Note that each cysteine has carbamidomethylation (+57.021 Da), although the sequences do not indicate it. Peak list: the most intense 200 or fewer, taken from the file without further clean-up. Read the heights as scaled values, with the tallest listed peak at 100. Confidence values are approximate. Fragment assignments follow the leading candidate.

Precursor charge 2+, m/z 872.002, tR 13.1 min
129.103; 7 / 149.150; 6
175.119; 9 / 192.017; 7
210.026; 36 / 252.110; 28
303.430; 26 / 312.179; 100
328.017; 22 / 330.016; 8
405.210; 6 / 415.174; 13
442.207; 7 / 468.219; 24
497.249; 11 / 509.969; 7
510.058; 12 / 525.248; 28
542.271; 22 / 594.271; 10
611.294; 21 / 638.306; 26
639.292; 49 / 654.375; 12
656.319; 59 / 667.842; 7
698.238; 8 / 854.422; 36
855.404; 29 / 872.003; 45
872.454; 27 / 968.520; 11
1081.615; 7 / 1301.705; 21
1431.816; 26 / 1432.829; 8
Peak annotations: 312.179 [y2]; 872.003 [p 2+]; 1431.816 [b13]; 1301.705 [y11]; 654.375 [y5]; 968.520 [y8]; 175.119 [y1]; 1432.829 [b13 isotope]; 1081.615 [y9]
Proposed sequence: KSILGYLAKDKVDHR
Est. probability: 90%
Elemental formula: C78H131N23O22 | Share of listed intensity explained: 31% | Cleavages seen: 6 of 14 | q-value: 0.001 | Residues whose order the peaks leave open: K1-L4, G5-Y6, A8-D10, K11-D13

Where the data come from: Digested with trypsin. The fragmentation method was HCD, and the measurements were made on Q Exactive HF.